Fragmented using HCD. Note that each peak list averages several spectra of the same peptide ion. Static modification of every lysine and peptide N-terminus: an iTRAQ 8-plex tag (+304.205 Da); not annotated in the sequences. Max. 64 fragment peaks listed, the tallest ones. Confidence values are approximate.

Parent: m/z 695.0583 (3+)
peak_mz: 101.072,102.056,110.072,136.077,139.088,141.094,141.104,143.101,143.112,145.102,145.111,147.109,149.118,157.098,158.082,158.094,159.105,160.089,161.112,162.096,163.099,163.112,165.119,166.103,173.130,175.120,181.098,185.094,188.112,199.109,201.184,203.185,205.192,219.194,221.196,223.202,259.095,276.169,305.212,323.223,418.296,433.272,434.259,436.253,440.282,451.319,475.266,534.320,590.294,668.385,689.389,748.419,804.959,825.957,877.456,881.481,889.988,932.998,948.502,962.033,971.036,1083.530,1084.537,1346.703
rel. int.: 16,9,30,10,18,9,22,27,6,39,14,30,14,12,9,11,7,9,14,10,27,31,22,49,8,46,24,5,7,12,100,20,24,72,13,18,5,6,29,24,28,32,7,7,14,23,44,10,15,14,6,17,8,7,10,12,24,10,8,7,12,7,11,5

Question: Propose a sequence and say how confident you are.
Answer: QTVDEALKDAQTR
Probability correct: 99%
Other possibilities: none

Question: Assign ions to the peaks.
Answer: y1 at 175.120 | y2 at 276.169 | y4 at 475.266 | y5 at 590.294 | y9^2+ at 668.385 | y12^2+ at 825.957 | b1 at 433.272 | b2 at 534.320 | b4 at 748.419 | b5 at 877.456 | b6 at 948.502 | b9^2+ at 804.959 | y1-NH3 at 158.094 | precursor-NH3^3+ at 689.389 | immonium Q at 101.072 | immonium E at 102.056 | whole tag at 305.212

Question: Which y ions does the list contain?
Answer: y1, y2, y4, y5, y9 and y12.